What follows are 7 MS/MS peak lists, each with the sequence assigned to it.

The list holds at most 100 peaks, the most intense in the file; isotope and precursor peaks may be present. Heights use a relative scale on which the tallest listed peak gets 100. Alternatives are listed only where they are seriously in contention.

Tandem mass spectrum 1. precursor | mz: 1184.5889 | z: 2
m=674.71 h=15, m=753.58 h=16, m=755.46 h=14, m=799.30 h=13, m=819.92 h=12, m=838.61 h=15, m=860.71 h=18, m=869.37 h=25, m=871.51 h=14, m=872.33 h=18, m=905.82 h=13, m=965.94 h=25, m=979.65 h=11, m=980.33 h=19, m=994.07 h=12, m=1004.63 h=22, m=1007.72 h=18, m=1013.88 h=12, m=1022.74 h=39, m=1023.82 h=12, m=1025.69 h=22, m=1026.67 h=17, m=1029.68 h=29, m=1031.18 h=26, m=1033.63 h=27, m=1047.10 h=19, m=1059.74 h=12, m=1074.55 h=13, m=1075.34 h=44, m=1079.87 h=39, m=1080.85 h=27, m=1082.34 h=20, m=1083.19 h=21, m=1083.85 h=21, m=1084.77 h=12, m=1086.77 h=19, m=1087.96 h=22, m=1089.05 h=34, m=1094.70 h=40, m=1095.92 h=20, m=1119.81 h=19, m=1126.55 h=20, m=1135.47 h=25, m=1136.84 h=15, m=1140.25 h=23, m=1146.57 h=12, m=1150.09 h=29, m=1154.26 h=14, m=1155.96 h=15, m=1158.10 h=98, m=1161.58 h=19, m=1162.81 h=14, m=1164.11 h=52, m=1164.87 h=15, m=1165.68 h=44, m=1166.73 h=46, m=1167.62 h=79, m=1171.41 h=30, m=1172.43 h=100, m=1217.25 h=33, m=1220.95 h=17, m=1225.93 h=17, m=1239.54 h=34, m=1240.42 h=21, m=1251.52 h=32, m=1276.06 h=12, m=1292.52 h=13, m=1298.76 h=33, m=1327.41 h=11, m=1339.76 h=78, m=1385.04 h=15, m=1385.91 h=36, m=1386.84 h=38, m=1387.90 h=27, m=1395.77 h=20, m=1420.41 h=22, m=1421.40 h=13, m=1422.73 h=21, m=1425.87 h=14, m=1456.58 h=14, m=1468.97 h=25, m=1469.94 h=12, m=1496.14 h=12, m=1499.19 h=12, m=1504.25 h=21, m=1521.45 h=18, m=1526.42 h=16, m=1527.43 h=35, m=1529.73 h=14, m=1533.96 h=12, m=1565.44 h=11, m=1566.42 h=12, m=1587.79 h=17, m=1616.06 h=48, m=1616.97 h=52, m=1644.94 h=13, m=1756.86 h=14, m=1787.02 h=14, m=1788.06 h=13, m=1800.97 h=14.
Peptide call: GDLLAIAVFEGGMSDEAFGILDK (prob. 0.90)
Chemical formula: C106H166N24O35S
Theoretical neutral mass: 2367.1668 Da
Explained intensity: 15%
Neutral mass: 2367.163 Da
Fragment assignments: y9+ 1007.72; y10+ 1094.70; y13+ 1339.76; y14+ 1468.97; y15+ 1616.06; b8+ 753.58; b10+ 1029.68; b11+ 1086.77; b16-H2O+ 1587.79; y14+ M+1 1469.94; y15+ M+1 1616.97

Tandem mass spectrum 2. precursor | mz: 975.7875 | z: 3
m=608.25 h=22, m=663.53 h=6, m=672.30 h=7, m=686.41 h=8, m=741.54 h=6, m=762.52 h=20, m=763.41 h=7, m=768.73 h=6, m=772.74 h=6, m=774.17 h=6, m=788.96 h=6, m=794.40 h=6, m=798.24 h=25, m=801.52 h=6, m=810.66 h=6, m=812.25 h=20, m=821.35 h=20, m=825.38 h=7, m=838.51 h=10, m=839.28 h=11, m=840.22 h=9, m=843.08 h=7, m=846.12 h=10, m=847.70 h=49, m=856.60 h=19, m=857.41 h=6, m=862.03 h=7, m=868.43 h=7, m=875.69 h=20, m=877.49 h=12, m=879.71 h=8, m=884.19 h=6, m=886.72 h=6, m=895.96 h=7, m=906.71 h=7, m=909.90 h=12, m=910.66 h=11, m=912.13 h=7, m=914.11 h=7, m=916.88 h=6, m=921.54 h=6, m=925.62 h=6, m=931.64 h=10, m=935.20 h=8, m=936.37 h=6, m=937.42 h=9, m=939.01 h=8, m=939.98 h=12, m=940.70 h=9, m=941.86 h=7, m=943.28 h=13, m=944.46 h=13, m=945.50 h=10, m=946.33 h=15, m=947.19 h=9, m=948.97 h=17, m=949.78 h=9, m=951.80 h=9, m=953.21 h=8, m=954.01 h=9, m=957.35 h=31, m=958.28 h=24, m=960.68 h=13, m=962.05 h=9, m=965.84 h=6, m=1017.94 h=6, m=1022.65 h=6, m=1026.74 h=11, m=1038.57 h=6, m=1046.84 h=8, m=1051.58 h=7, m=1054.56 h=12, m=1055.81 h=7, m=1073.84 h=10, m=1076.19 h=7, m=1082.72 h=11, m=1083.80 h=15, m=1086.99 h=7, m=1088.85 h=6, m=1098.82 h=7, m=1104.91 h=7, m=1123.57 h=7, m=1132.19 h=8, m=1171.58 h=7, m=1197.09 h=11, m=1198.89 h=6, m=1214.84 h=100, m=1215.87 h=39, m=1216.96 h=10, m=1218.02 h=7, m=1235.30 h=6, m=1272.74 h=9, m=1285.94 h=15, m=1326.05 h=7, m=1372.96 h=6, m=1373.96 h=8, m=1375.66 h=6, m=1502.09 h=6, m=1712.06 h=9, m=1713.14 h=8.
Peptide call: VAVDDQVEHSDTQESAPELIVEEEEK (prob. 0.90)
Chemical formula: C122H193N31O52
Theoretical neutral mass: 2924.3411 Da
Explained intensity: 37%
Protein match: Uncharacterized protein (SELMODRAFT_446268, D8SPZ7)
Residues: 937-962
Neutral mass: 2924.341 Da
Fragment assignments: y5+ 663.53; y6+ 762.52; y7+ 875.69; y10+ 1214.84; y10++ 608.25; y11+ 1285.94; y12+ 1372.96; b15++ 821.35; b16+ 1712.06; b20++ 1082.72; b21++ 1132.19; b8-H2O+ 838.51; b15-H2O++ 812.25; b16-H2O++ 847.70; b18-H2O++ 960.68; b20-H2O++ 1073.84; b8+ or b16++ 856.60; y6+ M+1 763.41; y10+ M+1 1215.87; b16+ M+1 1713.14

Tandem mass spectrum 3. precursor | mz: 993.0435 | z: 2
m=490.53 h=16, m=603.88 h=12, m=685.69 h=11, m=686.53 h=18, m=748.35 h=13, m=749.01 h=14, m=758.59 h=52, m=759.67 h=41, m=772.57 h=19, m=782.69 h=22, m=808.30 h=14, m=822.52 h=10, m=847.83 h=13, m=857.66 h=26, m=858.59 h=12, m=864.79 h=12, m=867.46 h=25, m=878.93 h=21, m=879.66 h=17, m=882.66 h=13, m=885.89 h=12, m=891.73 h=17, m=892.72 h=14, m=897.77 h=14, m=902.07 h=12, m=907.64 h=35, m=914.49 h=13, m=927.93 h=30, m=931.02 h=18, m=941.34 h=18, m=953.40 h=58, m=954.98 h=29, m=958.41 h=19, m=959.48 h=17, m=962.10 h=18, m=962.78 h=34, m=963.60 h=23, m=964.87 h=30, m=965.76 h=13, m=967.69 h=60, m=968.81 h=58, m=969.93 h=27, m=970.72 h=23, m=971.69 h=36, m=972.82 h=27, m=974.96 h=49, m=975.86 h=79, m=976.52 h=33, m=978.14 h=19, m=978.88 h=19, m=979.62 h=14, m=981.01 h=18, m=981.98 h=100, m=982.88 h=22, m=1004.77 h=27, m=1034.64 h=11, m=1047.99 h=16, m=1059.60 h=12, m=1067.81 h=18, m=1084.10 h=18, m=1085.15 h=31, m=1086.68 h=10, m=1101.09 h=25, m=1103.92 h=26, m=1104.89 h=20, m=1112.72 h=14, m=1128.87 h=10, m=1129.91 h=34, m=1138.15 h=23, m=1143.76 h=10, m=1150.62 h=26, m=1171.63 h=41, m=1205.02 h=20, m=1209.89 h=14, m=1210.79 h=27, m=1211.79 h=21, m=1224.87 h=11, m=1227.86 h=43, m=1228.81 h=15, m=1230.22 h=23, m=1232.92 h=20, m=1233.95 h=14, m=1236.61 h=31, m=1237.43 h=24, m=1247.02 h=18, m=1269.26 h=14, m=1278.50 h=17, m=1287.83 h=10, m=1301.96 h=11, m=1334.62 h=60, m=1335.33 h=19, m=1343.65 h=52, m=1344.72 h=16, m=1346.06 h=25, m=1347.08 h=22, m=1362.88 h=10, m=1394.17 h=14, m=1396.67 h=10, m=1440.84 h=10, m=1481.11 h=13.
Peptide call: EVSGPGLLEVFVPQWVTK (prob. 0.90)
Chemical formula: C94H145N21O26
Theoretical neutral mass: 1984.0670 Da
Explained intensity: 14%
Neutral mass: 1984.072 Da
Fragment assignments: y6+ 758.59; y7+ 857.66; y8+ 1004.77; y9+ 1103.92; y10+ 1232.92; y11+ 1346.06; b9+ 882.66; b11+ 1128.87; b12+ 1227.86; b12-H2O+ 1209.89; y7+ M+1 858.59; y9+ M+1 1104.89; b12+ M+1 1228.81; y10+ M+1 1233.95; y11+ M+1 1347.08

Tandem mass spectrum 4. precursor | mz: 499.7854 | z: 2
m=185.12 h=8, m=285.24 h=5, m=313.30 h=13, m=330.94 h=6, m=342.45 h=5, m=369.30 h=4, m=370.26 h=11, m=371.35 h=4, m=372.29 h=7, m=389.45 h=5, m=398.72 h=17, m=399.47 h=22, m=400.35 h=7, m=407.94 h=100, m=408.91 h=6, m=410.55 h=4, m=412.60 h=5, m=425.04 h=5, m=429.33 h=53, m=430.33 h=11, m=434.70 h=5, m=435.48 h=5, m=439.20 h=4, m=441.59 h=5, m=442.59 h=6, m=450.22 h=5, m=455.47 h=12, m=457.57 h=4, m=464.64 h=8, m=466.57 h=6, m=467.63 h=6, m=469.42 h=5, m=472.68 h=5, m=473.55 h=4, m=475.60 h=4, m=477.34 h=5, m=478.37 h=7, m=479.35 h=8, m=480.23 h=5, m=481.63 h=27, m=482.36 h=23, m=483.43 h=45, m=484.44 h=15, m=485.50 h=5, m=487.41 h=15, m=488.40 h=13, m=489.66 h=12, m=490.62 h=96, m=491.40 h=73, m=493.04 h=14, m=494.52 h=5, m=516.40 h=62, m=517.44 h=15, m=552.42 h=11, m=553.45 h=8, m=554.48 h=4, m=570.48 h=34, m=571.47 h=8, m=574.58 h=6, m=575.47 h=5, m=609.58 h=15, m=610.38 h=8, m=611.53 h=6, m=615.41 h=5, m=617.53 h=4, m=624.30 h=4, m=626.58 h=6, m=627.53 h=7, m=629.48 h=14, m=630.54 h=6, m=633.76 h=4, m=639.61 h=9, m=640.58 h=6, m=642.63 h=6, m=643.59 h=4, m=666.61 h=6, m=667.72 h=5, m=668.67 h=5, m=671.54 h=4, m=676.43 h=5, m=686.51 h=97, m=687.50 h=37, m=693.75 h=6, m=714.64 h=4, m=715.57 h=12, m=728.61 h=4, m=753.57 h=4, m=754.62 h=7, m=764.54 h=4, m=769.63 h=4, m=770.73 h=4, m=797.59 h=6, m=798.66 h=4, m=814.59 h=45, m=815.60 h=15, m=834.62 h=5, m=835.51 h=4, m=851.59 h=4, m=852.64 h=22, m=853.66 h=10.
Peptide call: ALQGISGPQK (prob. 0.99)
Chemical formula: C43H75N13O14
Theoretical neutral mass: 997.5556 Da
Explained intensity: 57%
Neutral mass: 997.556 Da
Fragment assignments: y3+ 372.29; y4+ 429.33; y5+ 516.40; y6+ 629.48; y7+ 686.51; y8+ 814.59; y8++ 407.94; y9++ 464.64; b2+ 185.12; b3+ 313.30; b4+ 370.26; b5+ 483.43; b6+ 570.48; b7+ 627.53; b9+ 852.64; b6-H2O+ 552.42; b9-H2O+ 834.62; prec-H2O++ 490.62; b4+ M+1 371.35; y4+ M+1 430.33; b5+ M+1 484.44; y5+ M+1 517.44; b6+ M+1 571.47; y6+ M+1 630.54; y7+ M+1 687.50; y8+ M+1 815.60; b9+ M+1 853.66

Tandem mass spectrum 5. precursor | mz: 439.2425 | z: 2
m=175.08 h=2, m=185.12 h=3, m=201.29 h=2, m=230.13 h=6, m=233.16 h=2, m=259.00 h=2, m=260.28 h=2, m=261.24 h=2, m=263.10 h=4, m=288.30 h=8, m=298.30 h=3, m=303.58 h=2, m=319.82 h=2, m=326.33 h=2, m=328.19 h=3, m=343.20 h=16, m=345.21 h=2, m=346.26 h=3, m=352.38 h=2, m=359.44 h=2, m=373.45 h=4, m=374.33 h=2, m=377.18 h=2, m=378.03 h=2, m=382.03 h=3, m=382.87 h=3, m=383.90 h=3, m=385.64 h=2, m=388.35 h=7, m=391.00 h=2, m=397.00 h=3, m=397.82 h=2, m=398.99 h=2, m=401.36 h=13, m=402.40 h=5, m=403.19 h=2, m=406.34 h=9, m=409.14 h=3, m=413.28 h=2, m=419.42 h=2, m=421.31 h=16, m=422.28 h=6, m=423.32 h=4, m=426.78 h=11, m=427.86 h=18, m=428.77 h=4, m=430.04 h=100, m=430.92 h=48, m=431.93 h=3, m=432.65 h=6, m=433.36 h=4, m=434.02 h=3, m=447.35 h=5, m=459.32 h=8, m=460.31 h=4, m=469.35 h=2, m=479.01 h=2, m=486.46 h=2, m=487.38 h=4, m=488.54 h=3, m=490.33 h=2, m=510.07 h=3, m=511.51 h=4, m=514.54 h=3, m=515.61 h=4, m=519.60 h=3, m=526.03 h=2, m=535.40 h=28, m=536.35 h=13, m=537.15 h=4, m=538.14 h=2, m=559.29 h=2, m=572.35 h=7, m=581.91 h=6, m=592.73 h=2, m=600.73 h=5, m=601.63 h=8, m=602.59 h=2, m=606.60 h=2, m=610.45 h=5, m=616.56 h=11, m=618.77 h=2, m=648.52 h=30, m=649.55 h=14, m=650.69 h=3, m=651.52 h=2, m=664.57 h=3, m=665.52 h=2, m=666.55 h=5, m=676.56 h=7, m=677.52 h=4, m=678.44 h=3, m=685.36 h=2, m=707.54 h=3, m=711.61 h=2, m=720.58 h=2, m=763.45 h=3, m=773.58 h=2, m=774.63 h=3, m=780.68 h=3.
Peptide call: NDIFQLK (prob. 0.85)
Chemical formula: C40H64N10O12
Theoretical neutral mass: 876.4705 Da
Explained intensity: 37%
Neutral mass: 876.470 Da
Fragment assignments: y2+ 260.28; y3+ 388.35; y4+ 535.40; y5+ 648.52; y6+ 763.45; b2+ 230.13; b3+ 343.20; b4+ 490.33; prec-H2O++ 430.04; y4+ M+1 536.35; y5+ M+1 649.55

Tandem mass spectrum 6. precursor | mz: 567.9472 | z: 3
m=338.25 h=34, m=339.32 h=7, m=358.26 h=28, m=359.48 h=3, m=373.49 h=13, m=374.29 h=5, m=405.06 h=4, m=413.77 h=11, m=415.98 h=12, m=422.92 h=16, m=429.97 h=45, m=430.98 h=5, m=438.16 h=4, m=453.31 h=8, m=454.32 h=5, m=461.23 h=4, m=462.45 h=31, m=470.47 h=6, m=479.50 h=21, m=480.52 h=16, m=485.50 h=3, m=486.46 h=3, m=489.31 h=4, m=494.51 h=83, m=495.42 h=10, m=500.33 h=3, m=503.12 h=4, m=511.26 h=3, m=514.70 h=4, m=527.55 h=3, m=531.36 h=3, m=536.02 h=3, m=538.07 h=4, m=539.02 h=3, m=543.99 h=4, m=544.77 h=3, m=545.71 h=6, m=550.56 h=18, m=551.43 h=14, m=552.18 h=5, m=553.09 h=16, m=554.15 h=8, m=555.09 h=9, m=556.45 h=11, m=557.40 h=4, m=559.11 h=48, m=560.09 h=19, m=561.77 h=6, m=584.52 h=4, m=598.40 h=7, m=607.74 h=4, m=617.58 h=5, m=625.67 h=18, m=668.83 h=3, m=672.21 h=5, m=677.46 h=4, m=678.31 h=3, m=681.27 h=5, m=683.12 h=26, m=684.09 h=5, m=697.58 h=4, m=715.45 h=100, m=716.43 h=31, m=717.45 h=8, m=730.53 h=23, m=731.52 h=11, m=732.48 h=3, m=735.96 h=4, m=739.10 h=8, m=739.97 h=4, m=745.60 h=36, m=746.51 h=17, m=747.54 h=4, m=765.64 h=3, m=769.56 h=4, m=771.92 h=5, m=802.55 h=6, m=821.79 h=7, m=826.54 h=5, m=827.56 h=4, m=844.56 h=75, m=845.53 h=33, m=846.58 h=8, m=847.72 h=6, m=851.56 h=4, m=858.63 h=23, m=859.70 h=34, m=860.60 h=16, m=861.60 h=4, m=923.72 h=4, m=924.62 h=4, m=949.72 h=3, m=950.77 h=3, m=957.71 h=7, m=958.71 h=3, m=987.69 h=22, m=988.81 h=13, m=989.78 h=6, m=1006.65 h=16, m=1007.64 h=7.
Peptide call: KPPGFAFIEFDDYR (prob. 0.99)
Chemical formula: C82H112N18O22
Theoretical neutral mass: 1700.8199 Da
Explained intensity: 57%
Neutral mass: 1700.820 Da
Fragment assignments: y2+ 338.25; y3+ 453.31; y5+ 715.45; y5++ 358.26; y6+ 844.56; y6++ 422.92; y7++ 479.50; y8++ 553.09; b6+ 598.40; b7+ 745.60; b7++ 373.49; b8+ 858.63; b8++ 429.97; b9+ 987.69; b9++ 494.51; b11++ 625.67; b12++ 683.12; b10-H2O++ 559.11; y5+ M+1 716.43; b7+ M+1 746.51; y6+ M+1 845.53; b9+ M+1 988.81

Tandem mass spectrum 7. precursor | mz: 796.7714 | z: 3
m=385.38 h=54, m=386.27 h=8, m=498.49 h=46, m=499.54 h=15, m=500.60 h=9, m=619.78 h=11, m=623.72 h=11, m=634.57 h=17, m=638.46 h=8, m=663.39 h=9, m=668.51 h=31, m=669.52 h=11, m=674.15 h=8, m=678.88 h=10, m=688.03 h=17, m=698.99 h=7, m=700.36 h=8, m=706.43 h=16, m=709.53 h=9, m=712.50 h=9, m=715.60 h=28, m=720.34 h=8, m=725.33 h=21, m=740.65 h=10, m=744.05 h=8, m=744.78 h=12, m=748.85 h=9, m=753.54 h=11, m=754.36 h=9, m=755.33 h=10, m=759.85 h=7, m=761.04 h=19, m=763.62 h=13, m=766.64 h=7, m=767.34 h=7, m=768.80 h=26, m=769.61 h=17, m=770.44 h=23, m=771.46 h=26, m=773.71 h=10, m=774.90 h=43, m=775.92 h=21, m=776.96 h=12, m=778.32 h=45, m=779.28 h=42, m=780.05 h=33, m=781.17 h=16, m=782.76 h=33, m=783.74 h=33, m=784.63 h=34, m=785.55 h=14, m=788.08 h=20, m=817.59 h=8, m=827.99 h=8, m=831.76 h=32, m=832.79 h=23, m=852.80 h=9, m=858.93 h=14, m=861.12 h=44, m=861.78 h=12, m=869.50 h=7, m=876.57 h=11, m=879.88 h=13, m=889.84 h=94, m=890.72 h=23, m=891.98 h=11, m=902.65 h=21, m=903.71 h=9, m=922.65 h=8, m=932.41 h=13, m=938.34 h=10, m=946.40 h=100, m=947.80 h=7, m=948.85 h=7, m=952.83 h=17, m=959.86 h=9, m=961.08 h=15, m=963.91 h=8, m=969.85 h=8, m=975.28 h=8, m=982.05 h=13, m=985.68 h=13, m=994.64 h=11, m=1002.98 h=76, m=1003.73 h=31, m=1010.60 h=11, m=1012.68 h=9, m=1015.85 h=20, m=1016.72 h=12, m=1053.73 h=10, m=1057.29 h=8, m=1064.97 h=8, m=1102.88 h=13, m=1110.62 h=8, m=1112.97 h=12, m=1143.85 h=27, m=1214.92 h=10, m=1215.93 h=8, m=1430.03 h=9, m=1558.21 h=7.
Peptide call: IGIFDGGEILQASQQYGLLPIR (prob. 0.90)
Chemical formula: C109H174N28O32
Theoretical neutral mass: 2387.2849 Da
Explained intensity: 39%
Protein match: Transferrin-like domain-containing protein (SELMODRAFT_4055, D8SR60)
Residues: 15-36
Neutral mass: 2387.292 Da
Fragment assignments: y3+ 385.38; y4+ 498.49; y6+ 668.51; y7+ 831.76; y8+ 959.86; y11++ 623.72; y13++ 744.05; b9+ 902.65; b10+ 1015.85; b11+ 1143.85; b12+ 1214.92; b14+ 1430.03; b14++ 715.60; b16++ 861.12; b17++ 889.84; b18++ 946.40; b19++ 1002.98; b8-H2O+ 771.46; y3+ M+1 386.27; y4+ M+1 499.54; y6+ M+1 669.52; b9+ M+1 903.71; b10+ M+1 1016.72; b12+ M+1 1215.93

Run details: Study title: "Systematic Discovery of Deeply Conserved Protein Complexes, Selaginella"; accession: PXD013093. Sample species: Selaginella moellendorffii. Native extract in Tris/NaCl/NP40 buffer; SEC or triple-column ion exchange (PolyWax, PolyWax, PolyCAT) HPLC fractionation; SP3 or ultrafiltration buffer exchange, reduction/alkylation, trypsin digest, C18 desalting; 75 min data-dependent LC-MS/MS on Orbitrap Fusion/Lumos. The enzyme used for digestion was trypsin. Mass spectrometer: Orbitrap Fusion Lumos. Expect fragment mass errors of up to 0.5 m/z.